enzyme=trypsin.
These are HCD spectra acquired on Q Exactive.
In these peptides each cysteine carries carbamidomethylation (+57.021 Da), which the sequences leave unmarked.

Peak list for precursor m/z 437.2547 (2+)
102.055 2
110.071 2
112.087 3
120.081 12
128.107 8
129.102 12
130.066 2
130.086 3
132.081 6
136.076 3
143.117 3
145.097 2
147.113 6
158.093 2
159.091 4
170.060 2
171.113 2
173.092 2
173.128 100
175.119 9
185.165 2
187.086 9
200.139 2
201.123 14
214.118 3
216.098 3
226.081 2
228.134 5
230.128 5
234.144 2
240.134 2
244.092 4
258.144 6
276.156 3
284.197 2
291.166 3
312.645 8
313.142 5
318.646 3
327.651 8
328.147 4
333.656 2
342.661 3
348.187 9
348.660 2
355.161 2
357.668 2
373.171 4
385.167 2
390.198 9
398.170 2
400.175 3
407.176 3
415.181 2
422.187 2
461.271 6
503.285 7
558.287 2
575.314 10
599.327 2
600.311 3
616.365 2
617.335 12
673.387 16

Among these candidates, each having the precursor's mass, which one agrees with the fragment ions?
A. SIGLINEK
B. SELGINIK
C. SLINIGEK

Answer: A, SIGLINEK.

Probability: 0.99
Peak labels: 173.128 -> a2; 673.387 -> y6; 201.123 -> b2; 129.102 -> y1-H2O; 390.198 -> y3; 503.285 -> y4; 147.113 -> y1; 258.144 -> b3; 228.134 -> int. IN; 373.171 -> y3-NH3; 244.092 -> int. NE; 130.086 -> y1-NH3; 276.156 -> y2; 143.117 -> int. IG-CO; 216.098 -> int. NE-CO; 171.113 -> int. IG; 284.197 -> int. IGL; 200.139 -> int. IN-CO; 102.055 -> imm(E); 226.081 -> int. NE-H2O; 616.365 -> y5; 240.134 -> b3-H2O